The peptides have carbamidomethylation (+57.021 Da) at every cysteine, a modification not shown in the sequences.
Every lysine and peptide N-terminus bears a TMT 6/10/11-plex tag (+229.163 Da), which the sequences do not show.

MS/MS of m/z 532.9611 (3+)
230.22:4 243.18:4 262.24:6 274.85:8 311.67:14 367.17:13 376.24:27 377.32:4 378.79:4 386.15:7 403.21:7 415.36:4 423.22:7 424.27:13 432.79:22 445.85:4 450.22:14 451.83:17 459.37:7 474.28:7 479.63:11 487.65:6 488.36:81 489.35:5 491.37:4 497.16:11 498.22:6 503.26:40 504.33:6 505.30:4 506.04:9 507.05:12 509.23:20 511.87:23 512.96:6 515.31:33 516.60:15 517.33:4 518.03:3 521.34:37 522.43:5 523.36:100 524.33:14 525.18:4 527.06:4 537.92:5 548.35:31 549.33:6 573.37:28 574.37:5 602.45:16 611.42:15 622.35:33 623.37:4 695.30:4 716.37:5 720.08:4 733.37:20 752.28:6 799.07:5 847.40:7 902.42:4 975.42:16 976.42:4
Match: MIVCNQVM[Oxidation]K
Confidence: 99%
Molecular formula: C62[13C]8H123N15[15N]2O18S3
Precursor mass error: +0.7 ppm
Share of listed intensity explained: 51%
Bond coverage: 7 of 8
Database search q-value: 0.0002
Protein's organism: Homo sapiens
Fragment annotation: 311.67 y3²⁺, 367.17 b4²⁺, 376.24 y1, 377.32 y1 13C, 424.27 b5²⁺, 432.79 y5²⁺, 474.28 b2, 488.36 b6²⁺, 523.36 y2, 524.33 y2 13C, 537.92 b7²⁺, 573.37 b3, 574.37 b3 13C, 602.45 b8-H2O²⁺, 611.42 b8²⁺, 622.35 y3, 623.37 y3 13C, 733.37 b4, 847.40 b5, 975.42 b6, 976.42 b6 13C

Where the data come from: Origin (species): Homo sapiens. Digestion of the proteins employed trypsin. Recorded with CID fragmentation (instrument: Orbitrap Fusion Lumos). Fragments were measured at unit resolution, so match them within 0.5 m/z.